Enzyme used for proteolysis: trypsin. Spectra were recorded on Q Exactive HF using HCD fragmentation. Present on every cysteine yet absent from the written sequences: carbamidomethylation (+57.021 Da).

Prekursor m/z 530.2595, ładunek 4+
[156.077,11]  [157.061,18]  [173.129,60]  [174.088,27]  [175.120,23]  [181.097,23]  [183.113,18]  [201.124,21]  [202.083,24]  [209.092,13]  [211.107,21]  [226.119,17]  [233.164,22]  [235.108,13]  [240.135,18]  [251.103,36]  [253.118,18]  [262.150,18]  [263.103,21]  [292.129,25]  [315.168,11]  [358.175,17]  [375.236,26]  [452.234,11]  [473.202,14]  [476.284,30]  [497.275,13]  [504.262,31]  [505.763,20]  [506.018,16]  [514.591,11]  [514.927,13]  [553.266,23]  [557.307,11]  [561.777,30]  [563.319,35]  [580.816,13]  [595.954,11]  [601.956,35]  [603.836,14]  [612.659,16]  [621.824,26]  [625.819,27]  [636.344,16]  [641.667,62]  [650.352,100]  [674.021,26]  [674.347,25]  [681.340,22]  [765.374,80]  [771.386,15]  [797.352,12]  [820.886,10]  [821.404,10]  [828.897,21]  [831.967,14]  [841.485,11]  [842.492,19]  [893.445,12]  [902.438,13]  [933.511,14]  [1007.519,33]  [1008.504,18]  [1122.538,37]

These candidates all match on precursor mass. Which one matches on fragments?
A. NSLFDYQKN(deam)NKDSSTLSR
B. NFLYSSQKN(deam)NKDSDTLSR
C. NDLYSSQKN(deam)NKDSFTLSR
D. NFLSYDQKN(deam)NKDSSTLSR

NSLFDYQKN(deam)NKDSSTLSR, option A.

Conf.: 0.90
Also possible: NSLFDYQKNN(deam)KDSSTLSR, 0.10
Peak labels for the first candidate: 175.120 (y1+); 262.150 (y2+); 375.236 (y3+); 476.284 (y4+); 563.319 (y5+); 650.352 (y6+); 765.374 (y7+); 1007.519 (y9+); 504.262 (y9++); 1122.538 (y10+); 561.777 (y10++); 625.819 (y11++); 771.386 (y13++); 514.591 (y13+++); 828.897 (y14++); 902.438 (y15++); 601.956 (y15+++); 202.083 (b2+); 315.168 (b3+); 553.266 (y10-NH3++); 681.340 (y12-NH3++); 174.088 (a2+); 173.129 (internal SL-CO); 183.113 (internal SL-H2O); 201.124 (internal SL); 235.108 (internal FD-CO); 263.103 (internal FD); 292.129 (internal YQ); 358.175 (internal KN(deam)N); 473.202 (internal N(deam)NKD); 514.927 (y13+++ isotope)